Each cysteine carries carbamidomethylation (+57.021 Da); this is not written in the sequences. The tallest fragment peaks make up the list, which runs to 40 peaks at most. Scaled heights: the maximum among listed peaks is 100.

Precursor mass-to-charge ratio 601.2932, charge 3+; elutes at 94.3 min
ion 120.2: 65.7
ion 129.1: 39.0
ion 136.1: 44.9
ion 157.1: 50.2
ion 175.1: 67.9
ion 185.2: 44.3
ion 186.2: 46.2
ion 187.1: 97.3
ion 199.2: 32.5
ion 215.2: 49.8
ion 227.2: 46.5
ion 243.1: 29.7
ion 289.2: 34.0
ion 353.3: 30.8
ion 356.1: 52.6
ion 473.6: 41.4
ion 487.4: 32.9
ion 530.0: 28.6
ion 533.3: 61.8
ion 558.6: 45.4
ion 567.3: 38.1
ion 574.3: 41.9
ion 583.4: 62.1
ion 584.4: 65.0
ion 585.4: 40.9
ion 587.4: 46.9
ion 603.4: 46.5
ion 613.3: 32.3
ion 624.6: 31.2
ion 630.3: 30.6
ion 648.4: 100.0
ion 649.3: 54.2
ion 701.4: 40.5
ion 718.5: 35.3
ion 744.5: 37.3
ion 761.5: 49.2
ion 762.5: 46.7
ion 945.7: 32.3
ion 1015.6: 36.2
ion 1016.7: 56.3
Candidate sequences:
  DVTPEEQELLDMINR | 0.99
Modifications: none; Molecular formula: C75H124N20O29S; Theoretical neutral mass: 1800.8564 Da; Mass error: +0.8 ppm; Bond coverage: 6 of 14; Protein match: Uncharacterized protein (TGME49_227000, S8F125); Protein's organism: Toxoplasma gondii; Order not shown by the fragments: D1-V2, T3-L9, M12-I13
Peak assignments: 175.1 [y1]; 187.1 [a2]; 215.2 [b2]; 289.2 [y2]; 533.3 [y4]; 648.4 [y5]; 649.3 [y5 isotope]; 761.5 [y6]

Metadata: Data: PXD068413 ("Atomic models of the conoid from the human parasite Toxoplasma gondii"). Sample origin: Toxoplasma gondii. The protease used was trypsin. The spectra were recorded on Orbitrap Eclipse. Fragment m/z values are accurate only to about 0.5.